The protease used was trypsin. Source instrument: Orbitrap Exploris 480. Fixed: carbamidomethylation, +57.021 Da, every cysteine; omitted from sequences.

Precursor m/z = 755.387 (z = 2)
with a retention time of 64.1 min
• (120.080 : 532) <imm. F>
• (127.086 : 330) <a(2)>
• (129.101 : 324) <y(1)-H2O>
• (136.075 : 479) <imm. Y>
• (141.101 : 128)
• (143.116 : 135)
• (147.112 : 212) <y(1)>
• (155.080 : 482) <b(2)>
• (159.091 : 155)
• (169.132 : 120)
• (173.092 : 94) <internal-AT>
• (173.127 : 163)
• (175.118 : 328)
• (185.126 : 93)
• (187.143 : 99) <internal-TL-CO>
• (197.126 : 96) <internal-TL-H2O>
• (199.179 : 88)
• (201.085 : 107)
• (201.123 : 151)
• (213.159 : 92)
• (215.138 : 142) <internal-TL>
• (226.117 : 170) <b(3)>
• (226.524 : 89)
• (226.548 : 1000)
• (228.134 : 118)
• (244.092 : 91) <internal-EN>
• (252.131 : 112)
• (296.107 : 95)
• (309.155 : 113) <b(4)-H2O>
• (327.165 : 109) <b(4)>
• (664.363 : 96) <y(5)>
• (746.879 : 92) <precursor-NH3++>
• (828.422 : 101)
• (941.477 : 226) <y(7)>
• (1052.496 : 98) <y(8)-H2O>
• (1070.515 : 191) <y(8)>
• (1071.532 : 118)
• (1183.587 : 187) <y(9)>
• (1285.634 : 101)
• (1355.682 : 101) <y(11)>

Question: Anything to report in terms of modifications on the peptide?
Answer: Modifications to report: none.

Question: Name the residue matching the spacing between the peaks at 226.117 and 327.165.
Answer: The gap comes to 101.048. The residue that fits is threonine (T), residue mass 101.048.

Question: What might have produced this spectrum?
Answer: GPATLENYQFLEK
Certainty: 0.99

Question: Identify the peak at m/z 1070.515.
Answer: The signal at m/z 1070.515 corresponds to y(8), namely the last 8 residues (ENYQFLEK), charge 1+.

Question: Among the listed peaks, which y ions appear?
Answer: y1, y5, y7, y8, y9 and y11.